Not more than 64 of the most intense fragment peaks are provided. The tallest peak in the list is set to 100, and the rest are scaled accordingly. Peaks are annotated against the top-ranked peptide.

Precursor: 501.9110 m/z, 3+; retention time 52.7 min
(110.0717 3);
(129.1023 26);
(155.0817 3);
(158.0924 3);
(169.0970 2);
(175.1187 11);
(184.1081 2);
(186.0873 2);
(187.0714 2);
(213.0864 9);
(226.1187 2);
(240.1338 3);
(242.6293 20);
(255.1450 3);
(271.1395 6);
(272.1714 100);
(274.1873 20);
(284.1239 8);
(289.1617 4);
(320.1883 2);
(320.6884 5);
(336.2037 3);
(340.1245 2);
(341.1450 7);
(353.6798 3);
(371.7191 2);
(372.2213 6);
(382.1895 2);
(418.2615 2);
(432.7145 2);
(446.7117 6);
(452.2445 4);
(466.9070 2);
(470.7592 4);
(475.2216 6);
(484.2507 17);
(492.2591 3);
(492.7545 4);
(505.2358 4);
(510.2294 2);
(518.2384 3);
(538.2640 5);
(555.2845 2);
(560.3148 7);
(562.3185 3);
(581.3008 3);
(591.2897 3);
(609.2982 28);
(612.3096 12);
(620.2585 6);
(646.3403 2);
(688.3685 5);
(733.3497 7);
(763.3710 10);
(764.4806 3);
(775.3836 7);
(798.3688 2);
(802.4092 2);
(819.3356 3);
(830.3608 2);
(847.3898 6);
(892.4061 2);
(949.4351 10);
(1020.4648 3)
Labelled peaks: 110.0717 -> imm. H, 155.0817 -> internal PG, 158.0924 -> y1-NH3, 169.0970 -> internal AP, 175.1187 -> y1, 187.0714 -> internal DA, 213.0864 -> internal PD, 226.1187 -> internal APG, 242.6293 -> y4(2+), 255.1450 -> y2-NH3, 272.1714 -> y2, 284.1239 -> internal DAP, 336.2037 -> b3, 340.1245 -> internal HSD, 341.1450 -> internal DAPG, 353.6798 -> b7(2+), 382.1895 -> b8(2+), 446.7117 -> b9(2+), 475.2216 -> b10(2+), 484.2507 -> y4, 538.2640 -> b5, 555.2845 -> y5, 581.3008 -> a6, 591.2897 -> b6-H2O, 609.2982 -> b6, 612.3096 -> y6, 763.3710 -> b8, 798.3688 -> y8, 892.4061 -> b9, 949.4351 -> b10, 1020.4648 -> b11
Match: VVHSDAPGEGAPDPR, 99%
Chemical formula: C63H98N20O23 | Theoretical neutral mass: 1502.7114 Da | Precursor error: -0.1 ppm | Share of listed intensity explained: 64% | Bond coverage: 10 of 14 | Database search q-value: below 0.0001

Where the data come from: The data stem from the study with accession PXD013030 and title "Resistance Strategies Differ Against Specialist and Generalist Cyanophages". The sample: organism: Synechococcus; treatment: uninfected. Digestion: trypsin. The instrument in this experiment was Q Exactive; ions were fragmented by HCD.